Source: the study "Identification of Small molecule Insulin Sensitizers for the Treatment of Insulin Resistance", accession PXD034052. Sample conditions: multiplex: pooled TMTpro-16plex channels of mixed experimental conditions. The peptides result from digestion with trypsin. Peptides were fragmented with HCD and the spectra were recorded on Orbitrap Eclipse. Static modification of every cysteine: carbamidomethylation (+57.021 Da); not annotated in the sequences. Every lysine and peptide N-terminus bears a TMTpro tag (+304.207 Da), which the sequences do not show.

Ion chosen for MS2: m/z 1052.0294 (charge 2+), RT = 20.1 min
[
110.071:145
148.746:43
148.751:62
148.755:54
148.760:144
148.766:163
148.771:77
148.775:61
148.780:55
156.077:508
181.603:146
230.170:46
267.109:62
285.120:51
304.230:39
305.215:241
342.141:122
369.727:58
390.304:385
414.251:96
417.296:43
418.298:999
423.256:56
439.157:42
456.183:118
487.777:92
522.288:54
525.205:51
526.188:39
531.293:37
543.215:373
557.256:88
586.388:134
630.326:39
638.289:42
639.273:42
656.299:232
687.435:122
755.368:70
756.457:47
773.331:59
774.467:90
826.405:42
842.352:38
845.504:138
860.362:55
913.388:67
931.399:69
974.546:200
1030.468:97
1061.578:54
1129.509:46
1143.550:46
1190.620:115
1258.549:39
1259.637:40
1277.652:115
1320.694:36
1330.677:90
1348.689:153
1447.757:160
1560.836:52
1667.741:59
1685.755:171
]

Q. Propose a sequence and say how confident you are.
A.
  LPATSAESESAVISNGEH [secure, 99%]

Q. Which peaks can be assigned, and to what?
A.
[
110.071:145 [H immonium]
148.746:43 [?]
148.751:62 [?]
148.755:54 [?]
148.760:144 [?]
148.766:163 [?]
148.771:77 [?]
148.775:61 [?]
148.780:55 [?]
156.077:508 [y1]
181.603:146 [?]
230.170:46 [?]
267.109:62 [y2-H2O]
285.120:51 [y2]
304.230:39 [?]
305.215:241 [cleaved tag]
342.141:122 [y3]
369.727:58 [?]
390.304:385 [a1]
414.251:96 [?]
417.296:43 [?]
418.298:999 [b1]
423.256:56 [?]
439.157:42 [y4-NH3]
456.183:118 [y4]
487.777:92 [?]
522.288:54 [?]
525.205:51 [y5-H2O]
526.188:39 [y5-NH3]
531.293:37 [?]
543.215:373 [y5]
557.256:88 [int. PATSAE]
586.388:134 [b3]
630.326:39 [?]
638.289:42 [y6-H2O]
639.273:42 [y6-NH3]
656.299:232 [y6]
687.435:122 [b4]
755.368:70 [y7]
756.457:47 [b5-H2O]
773.331:59 [?]
774.467:90 [b5]
826.405:42 [y8]
842.352:38 [?]
845.504:138 [b6]
860.362:55 [?]
913.388:67 [?]
931.399:69 [?]
974.546:200 [b7]
1030.468:97 [?]
1061.578:54 [b8]
1129.509:46 [y11]
1143.550:46 [?]
1190.620:115 [b9]
1258.549:39 [y12]
1259.637:40 [b10-H2O]
1277.652:115 [b10]
1320.694:36 [a11]
1330.677:90 [b11-H2O]
1348.689:153 [b11]
1447.757:160 [b12]
1560.836:52 [b13]
1667.741:59 [y17-H2O]
1685.755:171 [y17]
]